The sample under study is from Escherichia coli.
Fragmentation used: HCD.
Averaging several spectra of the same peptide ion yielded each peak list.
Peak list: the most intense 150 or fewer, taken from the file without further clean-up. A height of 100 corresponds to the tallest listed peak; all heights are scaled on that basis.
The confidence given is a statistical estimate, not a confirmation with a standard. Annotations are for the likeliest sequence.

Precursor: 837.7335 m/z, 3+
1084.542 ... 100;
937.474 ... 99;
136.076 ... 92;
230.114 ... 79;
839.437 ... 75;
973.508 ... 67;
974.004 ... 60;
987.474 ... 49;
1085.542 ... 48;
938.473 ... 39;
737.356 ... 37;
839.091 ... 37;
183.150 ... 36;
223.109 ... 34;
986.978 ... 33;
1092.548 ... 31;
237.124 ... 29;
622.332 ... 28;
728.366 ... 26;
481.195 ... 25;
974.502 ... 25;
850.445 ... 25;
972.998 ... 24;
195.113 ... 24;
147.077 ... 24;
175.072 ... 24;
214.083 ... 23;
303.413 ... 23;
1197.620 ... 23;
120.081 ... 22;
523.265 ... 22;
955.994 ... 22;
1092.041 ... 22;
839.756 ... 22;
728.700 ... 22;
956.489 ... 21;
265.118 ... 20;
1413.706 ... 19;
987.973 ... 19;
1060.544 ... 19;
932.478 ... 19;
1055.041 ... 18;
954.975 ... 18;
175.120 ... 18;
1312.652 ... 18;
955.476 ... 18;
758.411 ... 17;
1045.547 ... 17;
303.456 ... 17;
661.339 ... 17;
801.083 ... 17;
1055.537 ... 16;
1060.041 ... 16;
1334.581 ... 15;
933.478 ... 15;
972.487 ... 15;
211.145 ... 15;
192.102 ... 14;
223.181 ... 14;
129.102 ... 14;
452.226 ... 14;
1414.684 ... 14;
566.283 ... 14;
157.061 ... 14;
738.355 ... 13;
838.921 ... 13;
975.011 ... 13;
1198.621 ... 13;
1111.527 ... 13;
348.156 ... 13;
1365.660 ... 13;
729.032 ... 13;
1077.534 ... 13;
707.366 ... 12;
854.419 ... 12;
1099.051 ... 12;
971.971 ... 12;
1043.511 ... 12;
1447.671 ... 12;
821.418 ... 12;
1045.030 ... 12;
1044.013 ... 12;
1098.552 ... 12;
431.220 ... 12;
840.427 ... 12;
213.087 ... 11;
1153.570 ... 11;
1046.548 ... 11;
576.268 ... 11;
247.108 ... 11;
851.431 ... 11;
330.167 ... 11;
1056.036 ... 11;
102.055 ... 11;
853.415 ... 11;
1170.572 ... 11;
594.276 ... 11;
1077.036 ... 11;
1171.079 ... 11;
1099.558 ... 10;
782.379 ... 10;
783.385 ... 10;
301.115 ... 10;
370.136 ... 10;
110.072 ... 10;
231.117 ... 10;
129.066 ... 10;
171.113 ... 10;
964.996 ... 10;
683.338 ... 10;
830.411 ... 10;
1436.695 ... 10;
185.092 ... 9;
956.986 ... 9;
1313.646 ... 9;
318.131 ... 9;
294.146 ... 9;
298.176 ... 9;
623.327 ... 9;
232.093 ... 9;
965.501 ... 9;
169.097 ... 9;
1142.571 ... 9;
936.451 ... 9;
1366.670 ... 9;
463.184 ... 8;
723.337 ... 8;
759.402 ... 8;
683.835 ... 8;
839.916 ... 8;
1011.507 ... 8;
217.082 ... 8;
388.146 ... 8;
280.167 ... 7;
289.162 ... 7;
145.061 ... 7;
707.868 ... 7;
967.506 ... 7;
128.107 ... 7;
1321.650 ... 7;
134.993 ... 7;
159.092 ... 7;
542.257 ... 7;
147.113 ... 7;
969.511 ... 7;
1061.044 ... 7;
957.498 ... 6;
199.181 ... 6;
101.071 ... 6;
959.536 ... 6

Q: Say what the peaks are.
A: y1 +R 175.120, y2 +N 289.162, y3 +Y 452.226, y4 +A 523.265, y5 +V 622.332, y6 +D 737.356, y7 +L 850.445, y8 +S 937.474, y9 +F 1084.542, y10 +L 1197.620, y11 +D 1312.652, y12 +T 1413.706, y12++ 707.366, y18++ 1077.036, y14-H2O++ 830.411, y18-CH4SO++ 1045.030, internal TTD 318.131, internal TDL 330.167, internal VM[+15.9949]T 348.156, internal TTDL 431.220, internal DVM[+15.9949]T 463.184, internal YTTD 481.195, imm F 120.081, imm Y 136.076, imm W 159.092, y5 iso1 623.327, y12++ iso1 707.868, y6 iso1 738.355, y8 iso1 938.473, y18-CH4SO++ iso1 1045.547, y18++ iso1 1077.534, y9 iso1 1085.542, y10 iso1 1198.621, y11 iso1 1313.646

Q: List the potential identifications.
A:
1) GWDVM[+15.9949]TKYTTDLFSLDVAYNR - 99%